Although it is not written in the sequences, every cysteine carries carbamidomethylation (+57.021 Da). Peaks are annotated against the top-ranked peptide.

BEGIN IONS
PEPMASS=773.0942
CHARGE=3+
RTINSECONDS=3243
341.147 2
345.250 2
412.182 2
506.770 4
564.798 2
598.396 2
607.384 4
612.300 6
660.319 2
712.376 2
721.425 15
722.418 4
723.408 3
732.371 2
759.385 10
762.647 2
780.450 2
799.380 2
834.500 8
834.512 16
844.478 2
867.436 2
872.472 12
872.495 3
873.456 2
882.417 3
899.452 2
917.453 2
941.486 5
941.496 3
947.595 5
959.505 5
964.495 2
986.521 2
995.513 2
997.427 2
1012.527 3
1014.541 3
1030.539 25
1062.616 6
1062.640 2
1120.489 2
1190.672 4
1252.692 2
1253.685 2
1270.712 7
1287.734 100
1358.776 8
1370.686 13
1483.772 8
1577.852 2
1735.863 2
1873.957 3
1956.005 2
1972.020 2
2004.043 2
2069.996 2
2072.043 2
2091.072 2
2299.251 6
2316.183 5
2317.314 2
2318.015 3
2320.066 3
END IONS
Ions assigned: 341.147 (int(PQD)) | 345.250 (y3) | 412.182 (int(APQD)) | 506.770 (b10-H2O 2+) | 607.384 (y5) | 660.319 (b6) | 721.425 (y6) | 723.408 (y13 2+) | 759.385 (b7) | 834.512 (y7) | 844.478 (a8) | 872.472 (b8) | 941.496 (b9-H2O) | 947.595 (y8) | 959.505 (b9) | 1012.527 (b10-H2O) | 1030.539 (b10) | 1062.616 (y9) | 1190.672 (y10) | 1270.712 (y11-NH3) | 1287.734 (y11) | 1358.776 (y12) | 1370.686 (b13) | 1483.772 (b14) | 1873.957 (b17) | 1956.005 (b18-NH3)
Peptide: SDTEKVVISAPQDIINYVVVK, 99%
Chemical formula: C104H173N25O34; Theoretical neutral mass: 2316.2577 Da; Cleavages seen: 13 of 20; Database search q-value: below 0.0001; Precursor neutral mass: 2316.261 Da; Order taken from the database: S1-V6, V19-K21

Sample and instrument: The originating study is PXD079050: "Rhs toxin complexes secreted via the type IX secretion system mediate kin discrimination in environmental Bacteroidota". Species of origin: Chryseobacterium nematophagum. The sample: material: culture supernatant (secreted proteins); time: overnight culture; extract: TCA precipitation. Peptides were generated by digestion with trypsin. For these measurements the instrument was timsTOF HT.